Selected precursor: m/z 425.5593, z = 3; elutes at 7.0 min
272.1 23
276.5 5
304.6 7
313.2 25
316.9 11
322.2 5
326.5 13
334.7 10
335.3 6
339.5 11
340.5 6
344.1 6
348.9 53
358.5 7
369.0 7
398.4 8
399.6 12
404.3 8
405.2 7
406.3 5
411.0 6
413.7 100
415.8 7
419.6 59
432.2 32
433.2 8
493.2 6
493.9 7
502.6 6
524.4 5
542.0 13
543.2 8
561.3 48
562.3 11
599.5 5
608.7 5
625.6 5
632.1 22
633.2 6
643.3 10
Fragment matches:
y2 +PR 272.1
y3 +C(+57.02) 432.2
y4 +E 561.3
y5 +A 632.1
y5++ 316.9
b6 643.3
b6++ 322.2
b6-H2O++ 313.2
b7-H2O++ 348.9
parent-H2O+++ 419.6
y3 isotope 433.2
y4 isotope 562.3
y5 isotope 633.2
Leading candidate: RKISGTAEC(+57.02)PR
How sure: 99%
Alternatives: none found
Modified residues: carbamidomethylation on C9
Precursor mass error: -0.0 ppm
Intensity explained: 52%
Species: Trichococcus patagoniensis
Order not shown by the fragments: R1-T6, P10-R11

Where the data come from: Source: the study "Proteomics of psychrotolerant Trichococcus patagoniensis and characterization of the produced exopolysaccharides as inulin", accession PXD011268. This sample is of Trichococcus patagoniensis origin. Sample conditions: strain: DSM 18806T; material: cells; treatment: growth at 30 °C; extract: French press lysate, in-gel tryptic digest; fraction: gel slice d. Digestion was done with trypsin. Note that the data were acquired on LTQ Orbitrap with CID fragmentation. Fragment masses are of low resolution, good to about 0.5 m/z.